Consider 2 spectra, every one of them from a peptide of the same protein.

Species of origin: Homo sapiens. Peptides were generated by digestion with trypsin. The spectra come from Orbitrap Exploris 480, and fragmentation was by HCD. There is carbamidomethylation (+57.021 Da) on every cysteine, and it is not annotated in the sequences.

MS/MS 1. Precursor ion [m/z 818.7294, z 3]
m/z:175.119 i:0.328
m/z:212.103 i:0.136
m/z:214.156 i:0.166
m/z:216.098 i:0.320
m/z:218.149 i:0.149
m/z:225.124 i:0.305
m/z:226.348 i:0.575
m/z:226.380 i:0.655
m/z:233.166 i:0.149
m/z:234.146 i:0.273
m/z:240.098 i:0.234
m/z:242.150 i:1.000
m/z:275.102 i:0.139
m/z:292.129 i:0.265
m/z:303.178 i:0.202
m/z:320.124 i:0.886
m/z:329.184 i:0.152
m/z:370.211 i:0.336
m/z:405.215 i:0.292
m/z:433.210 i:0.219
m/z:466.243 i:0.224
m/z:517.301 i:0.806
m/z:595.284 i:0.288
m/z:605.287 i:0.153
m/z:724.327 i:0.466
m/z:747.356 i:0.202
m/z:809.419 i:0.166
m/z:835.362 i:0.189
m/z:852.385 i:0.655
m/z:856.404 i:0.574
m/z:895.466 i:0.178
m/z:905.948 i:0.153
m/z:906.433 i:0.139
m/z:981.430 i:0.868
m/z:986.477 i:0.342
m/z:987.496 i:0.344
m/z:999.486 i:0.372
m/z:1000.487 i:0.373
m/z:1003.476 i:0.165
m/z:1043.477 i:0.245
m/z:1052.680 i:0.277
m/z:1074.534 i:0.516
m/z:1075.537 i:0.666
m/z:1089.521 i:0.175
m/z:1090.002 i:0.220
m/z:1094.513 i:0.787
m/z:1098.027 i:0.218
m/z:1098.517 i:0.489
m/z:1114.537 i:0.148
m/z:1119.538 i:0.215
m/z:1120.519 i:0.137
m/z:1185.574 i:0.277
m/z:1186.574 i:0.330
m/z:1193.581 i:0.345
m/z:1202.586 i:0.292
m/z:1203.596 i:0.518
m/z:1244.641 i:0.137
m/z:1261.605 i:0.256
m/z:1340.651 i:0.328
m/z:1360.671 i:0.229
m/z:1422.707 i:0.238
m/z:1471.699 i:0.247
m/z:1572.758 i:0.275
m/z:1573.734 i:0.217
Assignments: y1 +R = 175.119; y2 +Q = 303.178; y3 +Y = 466.243; y4 +E = 595.284; y5 +E = 724.327; y6 +Q = 852.385; y7 +E = 981.430; y8 +L = 1094.513; y9 +V = 1193.581; y10 +F = 1340.651; y11 +M = 1471.699; b2 +LQ = 242.150; b3 +Q = 370.211; b9 = 1114.537; b10 +F = 1261.605; b11 +V = 1360.671; y6-NH3 = 835.362; y17-H2O²⁺ = 1098.027; y17-NH3²⁺ = 1098.517; b2-NH3 = 225.124; b7-NH3²⁺ = 433.210; a2 = 214.156; internal YQ = 292.129
Putative IDs:
1) LQQLFN(+0.98)HTMFVLEQEEYQR (confidence 90%)

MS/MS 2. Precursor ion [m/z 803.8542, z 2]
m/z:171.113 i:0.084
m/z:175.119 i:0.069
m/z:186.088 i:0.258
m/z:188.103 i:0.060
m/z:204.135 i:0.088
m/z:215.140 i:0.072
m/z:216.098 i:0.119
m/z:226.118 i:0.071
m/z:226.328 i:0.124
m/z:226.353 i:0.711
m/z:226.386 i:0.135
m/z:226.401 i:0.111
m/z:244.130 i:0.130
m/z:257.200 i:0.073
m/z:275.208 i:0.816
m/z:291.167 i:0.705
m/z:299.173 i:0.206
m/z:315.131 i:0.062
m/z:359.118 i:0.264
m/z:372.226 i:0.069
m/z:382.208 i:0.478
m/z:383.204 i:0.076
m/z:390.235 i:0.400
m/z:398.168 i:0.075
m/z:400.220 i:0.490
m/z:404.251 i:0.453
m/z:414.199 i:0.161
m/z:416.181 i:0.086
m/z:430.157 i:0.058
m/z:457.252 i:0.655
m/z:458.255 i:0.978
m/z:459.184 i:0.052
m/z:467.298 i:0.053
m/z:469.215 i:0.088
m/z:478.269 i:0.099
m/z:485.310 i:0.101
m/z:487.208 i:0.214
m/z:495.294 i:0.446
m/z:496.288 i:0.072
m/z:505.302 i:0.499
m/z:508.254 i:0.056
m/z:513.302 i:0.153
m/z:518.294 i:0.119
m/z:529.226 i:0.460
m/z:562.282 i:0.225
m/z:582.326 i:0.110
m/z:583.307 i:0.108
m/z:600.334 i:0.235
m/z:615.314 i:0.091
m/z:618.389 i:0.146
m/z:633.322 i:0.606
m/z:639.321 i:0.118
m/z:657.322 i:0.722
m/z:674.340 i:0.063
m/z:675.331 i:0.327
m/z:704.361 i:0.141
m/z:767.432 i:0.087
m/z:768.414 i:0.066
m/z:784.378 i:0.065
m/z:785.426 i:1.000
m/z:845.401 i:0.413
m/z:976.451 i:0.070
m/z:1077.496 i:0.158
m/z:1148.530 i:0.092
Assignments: y5 = 518.294; y6 +N(+0.98) = 633.322; y8 +PD = 845.401; y9 +M = 976.451; y10 +T = 1077.496; y11 +A = 1148.530; b2 +NT = 216.098; b4 +DQ = 459.184; y4-NH3 = 400.220; y6-H2O = 615.314; y8-H2O²⁺ = 414.199; a2 = 188.103
Putative IDs:
1) NTDQATMPDN(+0.98)TAAQK (confidence 90%)

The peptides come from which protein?
Myosin-14 (MYH14, Q7Z406).